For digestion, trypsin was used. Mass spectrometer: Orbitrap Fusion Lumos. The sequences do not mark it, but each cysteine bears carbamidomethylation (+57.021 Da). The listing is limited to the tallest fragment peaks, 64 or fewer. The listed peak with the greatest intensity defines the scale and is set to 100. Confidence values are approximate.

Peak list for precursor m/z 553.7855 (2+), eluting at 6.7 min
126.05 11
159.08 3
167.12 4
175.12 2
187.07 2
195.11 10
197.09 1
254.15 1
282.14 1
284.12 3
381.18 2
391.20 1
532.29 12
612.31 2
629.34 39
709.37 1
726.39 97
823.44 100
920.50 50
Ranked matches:
  DAPPPPPPYR: 0.99
Modified residues: none
Mass error: +0.7 ppm
Share of listed intensity explained: 95%
Cleavages seen: 6 of 9
Fragment annotation:
126.05 11 "?"
159.08 3 "a2"
167.12 4 "internal PP-CO"
175.12 2 "y1"
187.07 2 "b2"
195.11 10 "internal PP"
197.09 1 "?"
254.15 1 "?"
282.14 1 "?"
284.12 3 "b3"
381.18 2 "b4"
391.20 1 "?"
532.29 12 "y4"
612.31 2 "y5-NH3"
629.34 39 "y5"
709.37 1 "y6-NH3"
726.39 97 "y6"
823.44 100 "y7"
920.50 50 "y8"